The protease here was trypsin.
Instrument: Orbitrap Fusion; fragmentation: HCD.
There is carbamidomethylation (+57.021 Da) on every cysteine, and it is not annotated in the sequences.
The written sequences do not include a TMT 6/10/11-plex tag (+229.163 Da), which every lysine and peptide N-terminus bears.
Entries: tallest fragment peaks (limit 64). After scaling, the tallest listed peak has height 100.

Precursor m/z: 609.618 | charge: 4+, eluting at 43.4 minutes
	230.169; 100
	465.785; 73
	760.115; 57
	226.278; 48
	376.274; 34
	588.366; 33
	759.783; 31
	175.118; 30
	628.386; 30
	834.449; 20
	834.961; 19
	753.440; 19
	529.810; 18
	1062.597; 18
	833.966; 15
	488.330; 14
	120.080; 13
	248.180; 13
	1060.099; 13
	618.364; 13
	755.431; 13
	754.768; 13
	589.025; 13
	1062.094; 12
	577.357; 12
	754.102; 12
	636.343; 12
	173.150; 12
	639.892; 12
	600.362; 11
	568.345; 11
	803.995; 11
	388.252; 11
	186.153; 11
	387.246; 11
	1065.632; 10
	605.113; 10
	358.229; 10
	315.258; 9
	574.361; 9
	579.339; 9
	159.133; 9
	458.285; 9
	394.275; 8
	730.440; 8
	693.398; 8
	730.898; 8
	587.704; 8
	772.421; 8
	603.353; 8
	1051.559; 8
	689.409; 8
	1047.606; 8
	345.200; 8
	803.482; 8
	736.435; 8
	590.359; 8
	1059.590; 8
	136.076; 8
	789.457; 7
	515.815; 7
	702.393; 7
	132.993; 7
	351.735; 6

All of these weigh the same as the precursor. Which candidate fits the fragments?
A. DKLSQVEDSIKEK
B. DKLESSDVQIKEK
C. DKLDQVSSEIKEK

C
Matched b and y ions per candidate: 6 for A, 5 for B and 11 for C.

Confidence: 0.99
Annotated peaks: y1 = 376.274 | y4++ = 488.330 | y7++ = 639.892 | y8++ = 689.409 | y9++ = 753.440 | b1 = 345.200 | b2++ = 351.735 | b4++ = 465.785 | b5++ = 529.810 | b6++ = 579.339 | b9++ = 730.898 | prec-H2O++++ = 605.113 | tag ion = 230.169